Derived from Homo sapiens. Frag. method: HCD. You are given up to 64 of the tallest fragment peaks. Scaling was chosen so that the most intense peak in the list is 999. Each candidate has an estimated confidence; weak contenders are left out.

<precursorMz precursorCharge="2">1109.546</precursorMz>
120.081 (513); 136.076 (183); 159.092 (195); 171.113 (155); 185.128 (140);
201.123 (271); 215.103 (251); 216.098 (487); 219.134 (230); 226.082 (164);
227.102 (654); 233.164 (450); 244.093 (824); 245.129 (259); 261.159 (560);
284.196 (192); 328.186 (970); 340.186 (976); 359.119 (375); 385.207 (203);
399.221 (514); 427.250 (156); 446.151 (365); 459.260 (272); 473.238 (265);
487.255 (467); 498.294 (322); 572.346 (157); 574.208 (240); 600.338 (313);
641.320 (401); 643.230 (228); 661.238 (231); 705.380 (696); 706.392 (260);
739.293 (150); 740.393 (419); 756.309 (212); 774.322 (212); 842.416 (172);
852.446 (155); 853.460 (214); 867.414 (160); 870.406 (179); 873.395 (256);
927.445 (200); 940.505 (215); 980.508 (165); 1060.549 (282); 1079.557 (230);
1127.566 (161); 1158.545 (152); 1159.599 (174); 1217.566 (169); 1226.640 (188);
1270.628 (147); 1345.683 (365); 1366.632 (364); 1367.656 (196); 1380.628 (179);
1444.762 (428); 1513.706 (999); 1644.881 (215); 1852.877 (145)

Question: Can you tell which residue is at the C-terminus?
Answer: Serine (S).

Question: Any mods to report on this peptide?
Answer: No, none.

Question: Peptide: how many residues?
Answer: Residue count: 19.

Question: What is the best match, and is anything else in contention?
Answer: NEDSQSIVWVHAFPELFLS (secure)

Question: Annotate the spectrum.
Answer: 1513.706 b13, 340.186 internal PEL, 244.093 b2, 705.380 y6, 227.102 internal PE, 261.159 internal LF, 120.081 imm. F, 216.098 a2, 487.255 internal FPEL, 233.164 internal LF-CO, 1444.762 y12, 359.119 b3, 446.151 b4, 1345.683 y11, 1366.632 b12, 600.338 internal PELFL, 1060.549 y9, 201.123 y2-H2O, 245.129 internal FP, 873.395 b8, 574.208 b5, 661.238 b6, 219.134 y2, 643.230 b6-H2O, 1644.881 y14, 774.322 b7, 756.309 b7-H2O, 159.092 imm. W, 870.406 b15++, 1159.599 y10, 226.082 b2-H2O, 852.446 y7, 1158.545 b10, 1852.877 b16

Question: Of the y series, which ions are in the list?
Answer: y2, y6, y7, y9, y10, y11, y12 and y14.

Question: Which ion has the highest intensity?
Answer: m/z 1513.706 is due to b13, that is, the first 13 residues (NEDSQSIVWVHAF), charge 1+.

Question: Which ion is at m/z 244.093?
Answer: m/z 244.093 is b2: the first 2 residues (NE), charge 1+.